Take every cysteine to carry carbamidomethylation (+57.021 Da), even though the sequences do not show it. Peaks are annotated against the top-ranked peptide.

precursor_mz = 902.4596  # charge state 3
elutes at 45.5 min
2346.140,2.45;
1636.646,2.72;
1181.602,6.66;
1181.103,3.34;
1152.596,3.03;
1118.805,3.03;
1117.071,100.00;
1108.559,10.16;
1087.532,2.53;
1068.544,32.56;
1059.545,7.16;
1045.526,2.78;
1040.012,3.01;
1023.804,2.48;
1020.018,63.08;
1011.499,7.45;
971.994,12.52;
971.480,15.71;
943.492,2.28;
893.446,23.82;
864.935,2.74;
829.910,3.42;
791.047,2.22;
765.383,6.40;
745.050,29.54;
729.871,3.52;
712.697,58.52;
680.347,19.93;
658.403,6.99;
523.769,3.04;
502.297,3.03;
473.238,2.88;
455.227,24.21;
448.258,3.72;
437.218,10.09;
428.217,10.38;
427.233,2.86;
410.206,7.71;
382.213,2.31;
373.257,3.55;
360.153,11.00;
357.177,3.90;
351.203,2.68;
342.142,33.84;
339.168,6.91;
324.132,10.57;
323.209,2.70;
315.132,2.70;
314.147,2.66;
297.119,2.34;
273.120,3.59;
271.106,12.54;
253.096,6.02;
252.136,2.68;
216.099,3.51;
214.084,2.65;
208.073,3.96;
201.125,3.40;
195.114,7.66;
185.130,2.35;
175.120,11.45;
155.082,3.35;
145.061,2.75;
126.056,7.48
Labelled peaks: 175.12 = y1; 373.26 = y3; 502.30 = y4; 658.40 = y5; 1045.53 = y8; 729.87 = y13^2+; 765.38 = y14^2+; 864.94 = y16^2+; 893.45 = y17^2+; 1020.02 = y20^2+; 1068.54 = y21^2+; 1117.07 = y22^2+; 1152.60 = y23^2+; 1181.10 = y24^2+; 201.13 = b2; 473.24 = b6; 1011.50 = y20-NH3^2+; 1059.55 = y21-H2O^2+; 1108.56 = y22-NH3^2+; 455.23 = b6-H2O; 145.06 = int(SG); 155.08 = int(PG); 195.11 = int(PP); 216.10 = int(SGA); 252.14 = int(PPG); 273.12 = int(GSGA); 351.20 = int(PPGV); 382.21 = int(PGVGA); 448.26 = int(PPPGV); 1181.60 = y24^2+ iso1
Interpretation: LSGSGAPPPGVGAQAAAAAEEEEREVVR
Confidence: near certain, 99%
Precursor mass error: +5.7 ppm | Intensity explained: 54% | Bond coverage: 15 of 27 | Protein: TBC1 domain family member 25 (TBC1D25, Q3MII6) | Protein's organism: Homo sapiens

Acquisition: The sample is from Homo sapiens. The method of fragmentation was HCD.